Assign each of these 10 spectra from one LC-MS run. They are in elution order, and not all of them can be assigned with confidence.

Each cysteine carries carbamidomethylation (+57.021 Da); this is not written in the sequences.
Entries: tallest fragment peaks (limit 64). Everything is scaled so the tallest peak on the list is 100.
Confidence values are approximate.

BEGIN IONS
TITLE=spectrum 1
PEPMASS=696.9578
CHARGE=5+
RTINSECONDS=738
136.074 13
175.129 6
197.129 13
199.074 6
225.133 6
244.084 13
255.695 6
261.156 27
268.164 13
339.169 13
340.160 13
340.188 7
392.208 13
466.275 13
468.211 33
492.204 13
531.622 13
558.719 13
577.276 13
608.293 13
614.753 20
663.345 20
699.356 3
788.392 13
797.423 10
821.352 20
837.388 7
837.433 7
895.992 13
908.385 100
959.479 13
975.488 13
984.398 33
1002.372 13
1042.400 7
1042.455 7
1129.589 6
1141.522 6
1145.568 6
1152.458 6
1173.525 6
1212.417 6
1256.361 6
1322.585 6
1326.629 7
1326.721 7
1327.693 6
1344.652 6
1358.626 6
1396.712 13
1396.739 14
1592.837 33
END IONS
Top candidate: TPVAPPSHATQQQPSYPTPVAPVHQQPNNHVR
Confidence: very weak
Matched peaks: 1592.84 y14 | 663.35 y11++ | 136.07 imm. Y | 268.16 internal PVA | 340.16 internal QPN | 466.28 b5 | 531.62 y14+++ | 959.48 b10 | 975.49 y8-NH3 | 1396.71 y12 | 837.39 b16-NH3++ | 1326.63 b13-NH3

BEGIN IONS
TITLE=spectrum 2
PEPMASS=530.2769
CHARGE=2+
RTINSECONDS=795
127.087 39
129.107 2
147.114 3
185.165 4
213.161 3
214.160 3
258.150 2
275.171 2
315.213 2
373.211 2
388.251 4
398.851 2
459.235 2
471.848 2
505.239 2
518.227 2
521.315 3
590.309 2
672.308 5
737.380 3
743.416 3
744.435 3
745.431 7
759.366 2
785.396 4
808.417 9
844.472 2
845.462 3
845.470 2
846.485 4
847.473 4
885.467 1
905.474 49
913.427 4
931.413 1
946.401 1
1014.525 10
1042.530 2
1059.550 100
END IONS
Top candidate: not identified

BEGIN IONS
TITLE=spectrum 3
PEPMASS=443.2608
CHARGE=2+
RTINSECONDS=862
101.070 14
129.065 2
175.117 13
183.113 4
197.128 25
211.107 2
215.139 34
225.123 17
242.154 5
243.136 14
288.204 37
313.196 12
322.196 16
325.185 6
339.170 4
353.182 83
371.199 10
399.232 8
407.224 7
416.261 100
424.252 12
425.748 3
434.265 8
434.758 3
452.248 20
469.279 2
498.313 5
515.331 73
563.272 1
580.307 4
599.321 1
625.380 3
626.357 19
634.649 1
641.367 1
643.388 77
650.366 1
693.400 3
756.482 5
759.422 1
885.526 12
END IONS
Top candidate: ELQVQLR
Confidence: strong
Matched peaks: 416.26 y3 | 353.18 b3-H2O | 643.39 y5 | 515.33 y4 | 288.20 y2 | 215.14 a2 | 452.25 b4-H2O | 626.36 y5-NH3 | 225.12 b2-H2O | 322.20 y5++ | 101.07 imm. Q | 243.14 b2 | 175.12 y1 | 371.20 b3 | 399.23 y3-NH3 | 434.27 parent-H2O++ | 756.48 y6 | 498.31 y4-NH3 | 580.31 b5-H2O | 693.40 b6-H2O | 469.28 internal LQVQ

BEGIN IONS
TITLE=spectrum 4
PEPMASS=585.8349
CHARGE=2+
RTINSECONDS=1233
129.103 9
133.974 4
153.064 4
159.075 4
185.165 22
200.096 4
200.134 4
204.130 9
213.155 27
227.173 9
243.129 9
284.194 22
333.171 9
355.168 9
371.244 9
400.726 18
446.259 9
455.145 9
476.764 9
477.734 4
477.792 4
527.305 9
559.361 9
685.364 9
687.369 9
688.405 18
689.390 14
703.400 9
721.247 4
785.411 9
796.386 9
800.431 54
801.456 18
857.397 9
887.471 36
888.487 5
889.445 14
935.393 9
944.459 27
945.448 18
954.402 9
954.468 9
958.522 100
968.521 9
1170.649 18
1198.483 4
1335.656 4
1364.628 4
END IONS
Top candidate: VLASPNGMILR
Confidence: moderate
Matched peaks: 958.52 y9 | 800.43 y7 | 887.47 y8 | 185.17 a2 | 284.19 b3 | 400.73 y7++ | 227.17 internal IL | 527.31 y10-H2O++ | 703.40 y6 | 159.08 internal AS

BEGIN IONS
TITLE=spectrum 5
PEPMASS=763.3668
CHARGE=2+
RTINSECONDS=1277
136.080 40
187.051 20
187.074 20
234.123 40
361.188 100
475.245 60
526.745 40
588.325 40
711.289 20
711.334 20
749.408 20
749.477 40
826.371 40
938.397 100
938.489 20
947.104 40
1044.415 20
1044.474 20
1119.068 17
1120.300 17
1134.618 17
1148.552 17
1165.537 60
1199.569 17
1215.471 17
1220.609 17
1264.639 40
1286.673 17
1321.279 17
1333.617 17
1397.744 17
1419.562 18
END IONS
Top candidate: no reliable match

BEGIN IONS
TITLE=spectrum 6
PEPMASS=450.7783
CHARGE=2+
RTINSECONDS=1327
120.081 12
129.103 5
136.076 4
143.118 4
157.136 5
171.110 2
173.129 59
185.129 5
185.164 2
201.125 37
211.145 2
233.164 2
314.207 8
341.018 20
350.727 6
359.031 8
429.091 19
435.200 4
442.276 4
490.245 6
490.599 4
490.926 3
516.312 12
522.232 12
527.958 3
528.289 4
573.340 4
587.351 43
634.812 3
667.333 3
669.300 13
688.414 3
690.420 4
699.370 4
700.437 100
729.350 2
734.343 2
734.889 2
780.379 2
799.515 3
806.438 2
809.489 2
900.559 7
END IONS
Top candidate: TVLAELVR
Confidence: weak
Matched peaks: 700.44 y6 | 173.13 a2 | 587.35 y5 | 201.13 b2 | 516.31 y4 | 314.21 b3 | 900.56 parent | 350.73 y6++ | 185.13 internal LA | 799.52 y7

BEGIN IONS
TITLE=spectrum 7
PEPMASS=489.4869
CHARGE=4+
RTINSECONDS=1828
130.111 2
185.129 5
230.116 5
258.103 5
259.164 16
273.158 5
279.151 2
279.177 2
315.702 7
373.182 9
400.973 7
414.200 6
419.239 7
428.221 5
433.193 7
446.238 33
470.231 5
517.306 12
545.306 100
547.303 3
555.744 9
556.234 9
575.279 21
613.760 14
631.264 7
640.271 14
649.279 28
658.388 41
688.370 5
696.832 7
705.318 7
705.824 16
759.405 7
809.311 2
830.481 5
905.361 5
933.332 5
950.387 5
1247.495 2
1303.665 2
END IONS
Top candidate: no peptide assigned

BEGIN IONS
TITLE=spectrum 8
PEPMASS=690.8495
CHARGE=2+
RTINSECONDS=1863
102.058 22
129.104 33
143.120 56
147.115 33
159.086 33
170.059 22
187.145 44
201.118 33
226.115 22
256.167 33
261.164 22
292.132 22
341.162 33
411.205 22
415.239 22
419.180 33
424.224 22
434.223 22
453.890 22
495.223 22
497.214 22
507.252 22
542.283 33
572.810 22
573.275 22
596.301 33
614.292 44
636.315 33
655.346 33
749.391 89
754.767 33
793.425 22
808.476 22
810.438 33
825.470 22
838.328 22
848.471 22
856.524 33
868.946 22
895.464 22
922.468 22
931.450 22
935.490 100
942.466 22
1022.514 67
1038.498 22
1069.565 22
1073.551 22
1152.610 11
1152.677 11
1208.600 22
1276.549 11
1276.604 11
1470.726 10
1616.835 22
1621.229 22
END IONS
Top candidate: ATWSSVLEAGFGR
Confidence: strong
Matched peaks: 935.49 y9 | 749.39 y7 | 1022.51 y10 | 614.29 b6-H2O | 341.16 b3-H2O | 596.30 y11-NH3++ | 636.32 y6 | 848.47 y8 | 1208.60 y11

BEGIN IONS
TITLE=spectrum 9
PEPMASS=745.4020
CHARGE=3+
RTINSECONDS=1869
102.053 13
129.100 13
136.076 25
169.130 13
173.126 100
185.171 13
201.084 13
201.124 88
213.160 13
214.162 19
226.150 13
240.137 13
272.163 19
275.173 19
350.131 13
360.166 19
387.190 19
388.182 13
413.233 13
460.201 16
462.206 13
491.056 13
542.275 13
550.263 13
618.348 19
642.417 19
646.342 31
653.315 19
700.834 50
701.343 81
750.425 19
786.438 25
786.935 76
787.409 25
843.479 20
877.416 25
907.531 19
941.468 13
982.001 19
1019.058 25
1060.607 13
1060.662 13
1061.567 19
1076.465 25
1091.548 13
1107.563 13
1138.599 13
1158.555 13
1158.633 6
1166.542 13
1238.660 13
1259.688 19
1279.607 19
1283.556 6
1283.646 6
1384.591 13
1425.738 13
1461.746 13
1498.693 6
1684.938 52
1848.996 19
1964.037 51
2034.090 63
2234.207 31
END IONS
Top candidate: SLADYIAELELKQKELDGAK
Confidence: weak
Matched peaks: 173.13 a2 | 201.12 b2 | 2034.09 y18 | 1684.94 y15 | 2234.21 parent | 136.08 imm. Y | 786.44 y14++ | 272.16 b3 | 275.17 y3 | 387.19 b4

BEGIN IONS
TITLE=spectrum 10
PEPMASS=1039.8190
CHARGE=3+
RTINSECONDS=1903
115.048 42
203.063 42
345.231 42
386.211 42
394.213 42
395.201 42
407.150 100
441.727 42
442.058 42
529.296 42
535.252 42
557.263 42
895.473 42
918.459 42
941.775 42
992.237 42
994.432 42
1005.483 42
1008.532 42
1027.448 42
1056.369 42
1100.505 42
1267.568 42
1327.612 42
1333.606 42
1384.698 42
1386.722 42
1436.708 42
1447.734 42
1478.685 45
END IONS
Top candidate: unassigned

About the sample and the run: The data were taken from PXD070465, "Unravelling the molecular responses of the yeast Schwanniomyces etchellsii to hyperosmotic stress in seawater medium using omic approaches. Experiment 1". The protein sample was treated with trypsin for digestion. Instrument used: TripleTOF 6600+.